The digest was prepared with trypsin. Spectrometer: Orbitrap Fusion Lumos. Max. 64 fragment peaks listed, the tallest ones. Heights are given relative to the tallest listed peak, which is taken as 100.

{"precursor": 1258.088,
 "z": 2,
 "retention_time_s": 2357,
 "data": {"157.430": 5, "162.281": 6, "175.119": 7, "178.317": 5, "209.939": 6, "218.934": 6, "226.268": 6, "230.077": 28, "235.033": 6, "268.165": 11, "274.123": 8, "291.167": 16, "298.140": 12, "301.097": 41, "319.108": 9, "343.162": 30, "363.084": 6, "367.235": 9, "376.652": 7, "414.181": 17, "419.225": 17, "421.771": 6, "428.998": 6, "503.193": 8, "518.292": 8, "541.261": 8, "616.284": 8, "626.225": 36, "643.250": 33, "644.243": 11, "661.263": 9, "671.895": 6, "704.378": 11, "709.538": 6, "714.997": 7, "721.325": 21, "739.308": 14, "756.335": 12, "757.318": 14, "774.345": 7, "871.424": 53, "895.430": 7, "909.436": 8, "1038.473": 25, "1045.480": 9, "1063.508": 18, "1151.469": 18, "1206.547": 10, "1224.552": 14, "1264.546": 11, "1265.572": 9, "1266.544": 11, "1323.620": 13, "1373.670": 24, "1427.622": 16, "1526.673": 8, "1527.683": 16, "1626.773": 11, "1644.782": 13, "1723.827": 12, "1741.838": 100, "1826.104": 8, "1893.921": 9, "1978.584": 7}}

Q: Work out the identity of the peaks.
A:
b(2)	230.08
internal-IC[+57.0215]	274.12
y(3)	291.17
internal-C[+57.0215]GT-18	301.10
internal-C[+57.0215]GT	319.11
b(3)	343.16
y(5)	419.23
b(4)	503.19
y(6)	518.29
internal-PNVTE	541.26
b(6)-18	643.25
b(6)	661.26
y(7)	704.38
b(7)-18	756.34
b(7)-17	757.32
b(7)	774.35
y(17)^2	871.42
y(10)	1063.51
y(13)	1373.67
y(16)-18	1626.77
y(16)	1644.78
y(17)-18	1723.83
y(17)	1741.84

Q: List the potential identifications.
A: DNIC[+57.0215]GTIPPSSPNVTEEWVGASGK
ID confidence: almost certain
Other contenders: nothing close

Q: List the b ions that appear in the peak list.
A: b2, b3, b4, b6 and b7.